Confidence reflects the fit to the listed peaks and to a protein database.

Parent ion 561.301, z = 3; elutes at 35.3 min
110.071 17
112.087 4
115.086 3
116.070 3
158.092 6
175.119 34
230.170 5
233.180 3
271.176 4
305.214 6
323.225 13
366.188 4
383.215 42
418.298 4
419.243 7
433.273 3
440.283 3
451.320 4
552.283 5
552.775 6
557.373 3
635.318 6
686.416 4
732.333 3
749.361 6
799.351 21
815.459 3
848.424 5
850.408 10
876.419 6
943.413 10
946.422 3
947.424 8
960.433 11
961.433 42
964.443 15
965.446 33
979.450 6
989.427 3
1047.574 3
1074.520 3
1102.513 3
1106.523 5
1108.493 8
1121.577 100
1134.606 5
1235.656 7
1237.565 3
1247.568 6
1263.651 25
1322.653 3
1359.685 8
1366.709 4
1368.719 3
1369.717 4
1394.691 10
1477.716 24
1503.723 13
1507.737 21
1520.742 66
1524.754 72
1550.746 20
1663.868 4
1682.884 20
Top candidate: [+304.2071]-LREETNSEMLR - almost certain
Mods: a TMTpro tag on the N-terminus
Theoretical neutral mass: 1680.8790 Da
Explained intensity: 26%
Protein match: GRAM domain containing 4 (Gramd4, A0ABK0L2H7)
Residues: 211-221
Peak labels:
112.087,immonium R-NH3
158.092,y1-NH3
175.119,y1
271.176,y2-NH3
305.214,tag ion
418.298,b1
419.243,y3
557.373,b2-NH3
635.318,y5
686.416,b3-NH3
732.333,y6-NH3
749.361,y6
815.459,b4-NH3
850.408,y7
961.433,y8-H2O
979.450,y8
1047.574,b6
1108.493,y9
1134.606,b7
1235.656,a8
1247.568,y10-NH3
1263.651,b8
1394.691,b9

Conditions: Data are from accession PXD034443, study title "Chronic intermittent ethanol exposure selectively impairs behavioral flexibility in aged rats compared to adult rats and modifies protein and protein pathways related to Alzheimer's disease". Organism(s): Rattus norvegicus. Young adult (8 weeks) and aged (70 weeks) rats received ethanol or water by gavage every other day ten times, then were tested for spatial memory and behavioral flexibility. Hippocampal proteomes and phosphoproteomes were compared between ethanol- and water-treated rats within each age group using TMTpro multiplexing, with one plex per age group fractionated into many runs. Recorded for this sample: material: hippocampus; time: aged (70 weeks old at start); tmt mix: ethanol gavage and water gavage rats; fraction: 16. Digestion protease: trypsin. Mass spectrometer used: Q Exactive HF.